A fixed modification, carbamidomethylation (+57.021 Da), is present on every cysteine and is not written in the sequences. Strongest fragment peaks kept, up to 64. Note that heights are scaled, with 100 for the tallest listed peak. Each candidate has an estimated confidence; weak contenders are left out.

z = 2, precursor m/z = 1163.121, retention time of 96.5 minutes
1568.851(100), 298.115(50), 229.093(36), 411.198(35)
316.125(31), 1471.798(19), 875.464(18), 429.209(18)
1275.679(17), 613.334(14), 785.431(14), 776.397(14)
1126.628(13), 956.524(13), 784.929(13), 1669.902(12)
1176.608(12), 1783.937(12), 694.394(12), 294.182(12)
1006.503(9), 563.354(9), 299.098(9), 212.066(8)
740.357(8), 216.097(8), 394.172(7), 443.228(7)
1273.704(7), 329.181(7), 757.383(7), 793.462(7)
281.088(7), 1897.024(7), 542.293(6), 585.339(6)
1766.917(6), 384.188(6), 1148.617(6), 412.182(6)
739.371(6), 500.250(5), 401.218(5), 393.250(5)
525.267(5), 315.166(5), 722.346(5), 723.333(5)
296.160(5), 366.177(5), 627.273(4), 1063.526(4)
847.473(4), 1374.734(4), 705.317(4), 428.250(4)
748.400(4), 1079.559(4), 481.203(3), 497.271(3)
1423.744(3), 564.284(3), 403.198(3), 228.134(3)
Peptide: NNSLLNTPPTFGIYVMGLVFK - confident, 99%
Modified residues: none | Elemental formula: C109H169N25O29S | Explained intensity: 78% | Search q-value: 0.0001 | Neutral mass: 2324.227 Da
Fragment assignments: b2-NH3 at 212.066, NT internal at 216.097, LN internal at 228.134, b2 at 229.093, y2 at 294.182, TPP internal at 296.160, b3-H2O at 298.115, b3-NH3 at 299.098, NSL internal at 315.166, b3 at 316.125, LNT internal at 329.181, y3 at 393.250, VMGL internal at 401.218, PTFG internal at 403.198, b4-H2O at 411.198, b4-NH3 at 412.182, NSLL internal at 428.250, b4 at 429.209, PPTF internal at 443.228, PPTFG internal at 500.250, b5-NH3 at 525.267, b5 at 542.293, y5 at 563.354, PPTFGI internal at 613.334, y6 at 694.394, b7-H2O at 739.371, b7-NH3 at 740.357, b7 at 757.383, y14(2+) at 784.929, y14(2+)+i at 785.431, y7 at 793.462, y8 at 956.524, y10 at 1126.628, y11 at 1273.704, y12 at 1374.734, y13 at 1471.798, y14 at 1568.851, y15 at 1669.902, y16-NH3 at 1766.917, y16 at 1783.937, y17 at 1897.024

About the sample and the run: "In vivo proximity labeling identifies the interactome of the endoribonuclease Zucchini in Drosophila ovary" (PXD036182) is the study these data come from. This one is from Drosophila melanogaster. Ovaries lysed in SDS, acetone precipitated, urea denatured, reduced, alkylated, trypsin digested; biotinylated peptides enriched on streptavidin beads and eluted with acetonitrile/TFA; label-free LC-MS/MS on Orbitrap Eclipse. Conditions of this sample: material: ovary; genotype: transgenic Zucchini-TurboID; treatment: bait: Zucchini-TurboID; extract: streptavidin-enriched biotinylated peptides. The protein sample was treated with trypsin for digestion. For these measurements the instrument was Orbitrap Eclipse and fragmentation was done by HCD.